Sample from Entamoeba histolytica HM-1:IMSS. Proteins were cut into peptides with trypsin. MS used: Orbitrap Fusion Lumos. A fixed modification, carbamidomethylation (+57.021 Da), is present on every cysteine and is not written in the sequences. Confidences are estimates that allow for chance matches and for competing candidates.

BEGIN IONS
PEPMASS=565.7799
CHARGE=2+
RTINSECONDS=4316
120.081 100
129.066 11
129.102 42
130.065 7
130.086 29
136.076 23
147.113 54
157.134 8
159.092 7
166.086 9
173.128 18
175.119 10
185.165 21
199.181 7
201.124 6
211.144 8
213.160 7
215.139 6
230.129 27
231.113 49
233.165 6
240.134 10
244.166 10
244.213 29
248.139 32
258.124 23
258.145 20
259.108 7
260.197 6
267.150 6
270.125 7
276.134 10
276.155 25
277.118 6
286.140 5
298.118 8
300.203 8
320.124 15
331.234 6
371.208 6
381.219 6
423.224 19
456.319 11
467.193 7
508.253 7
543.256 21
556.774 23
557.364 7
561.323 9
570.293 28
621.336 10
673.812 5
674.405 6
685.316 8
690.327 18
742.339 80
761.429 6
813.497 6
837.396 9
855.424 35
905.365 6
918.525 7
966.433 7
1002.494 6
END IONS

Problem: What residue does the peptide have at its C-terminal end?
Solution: It is lysine (K).

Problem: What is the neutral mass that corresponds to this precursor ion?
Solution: 1129.545 Da. Working: subtract the proton mass 1.00728 from the m/z, then multiply by 2.

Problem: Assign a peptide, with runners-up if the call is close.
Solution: QFIGDFFEK (99%)

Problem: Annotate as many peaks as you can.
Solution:
imm F: 120.081
y6+: 742.339
y1+: 147.113
y1-H2O+: 129.102
y7+: 855.424
a2+: 248.139
y1-NH3+: 130.086
y4+: 570.293
y2+: 276.155
b2-H2O+: 258.124
parent-H2O++: 556.774
b5-H2O+: 543.256
y2-H2O+: 258.145
y3+: 423.224
b6-H2O+: 690.327
int(GDF): 320.124
b2+: 276.134
b7-H2O+: 837.396
y5+: 685.316
int(GDFF): 467.193
b8-H2O+: 966.433
b2-NH3+: 259.108
int(FE): 277.118
y8+: 1002.494
b3-H2O+: 371.208
int(IGD): 286.140

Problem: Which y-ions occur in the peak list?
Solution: y1, y2, y3, y4, y5, y6, y7 and y8.

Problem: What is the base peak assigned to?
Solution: At m/z 120.081: imm F, corresponding to the immonium ion of phenylalanine.

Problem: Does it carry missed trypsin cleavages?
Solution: No, none.

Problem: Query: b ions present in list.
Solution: b2.